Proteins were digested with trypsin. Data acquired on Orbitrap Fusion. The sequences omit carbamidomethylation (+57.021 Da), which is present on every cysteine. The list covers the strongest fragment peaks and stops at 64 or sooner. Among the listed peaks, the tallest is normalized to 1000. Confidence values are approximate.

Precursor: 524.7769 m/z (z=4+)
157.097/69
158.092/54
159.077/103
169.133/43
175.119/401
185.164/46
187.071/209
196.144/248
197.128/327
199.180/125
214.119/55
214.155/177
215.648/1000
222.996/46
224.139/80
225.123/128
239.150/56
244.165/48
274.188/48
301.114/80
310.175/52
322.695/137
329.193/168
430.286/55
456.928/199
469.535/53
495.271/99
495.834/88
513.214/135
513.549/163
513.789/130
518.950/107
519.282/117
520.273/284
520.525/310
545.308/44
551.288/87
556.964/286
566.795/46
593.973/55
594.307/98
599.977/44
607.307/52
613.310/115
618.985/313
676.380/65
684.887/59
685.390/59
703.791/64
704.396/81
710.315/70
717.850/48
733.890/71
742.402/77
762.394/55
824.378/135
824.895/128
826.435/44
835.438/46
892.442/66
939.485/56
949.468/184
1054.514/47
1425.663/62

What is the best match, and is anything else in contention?
QLGENADSVRPGVEVDVRR
Confidence in the match: confident

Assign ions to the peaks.
157.097 internal GV | 158.092 y1-NH3+ | 159.077 internal GE-CO | 175.119 y1+ | 187.071 internal GE | 214.155 a2+ | 215.648 y3++ | 224.139 b2-H2O+ | 225.123 b2-NH3+ | 301.114 internal GEN | 322.695 y5++ | 430.286 y3+ | 456.928 y12+++ | 495.271 y13+++ | 513.789 y9++ | 518.950 y14+++ | 519.282 y14+++ isotope | 520.273 precursor-H2O++++ | 520.525 precursor-H2O++++ isotope | 556.964 y15+++ | 599.977 y16+++ | 618.985 y17+++ | 676.380 y12-NH3++ | 684.887 y12++ | 685.390 y12++ isotope | 710.315 b7-H2O+ | 717.850 b14-H2O++ | 733.890 y13-NH3++ | 742.402 y13++ | 824.895 b16-H2O++ | 826.435 y15-NH3++

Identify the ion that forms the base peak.
The peak at m/z 215.648 is assigned to y3++, which represents the last 3 residues (VRR), charge 2+.

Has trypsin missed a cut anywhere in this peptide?
Yes, 1: after R18.

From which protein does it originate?
Aldehyde dehydrogenase family protein (SPO3191, Q5LNL2, Ruegeria pomeroyi), residues 119 to 137.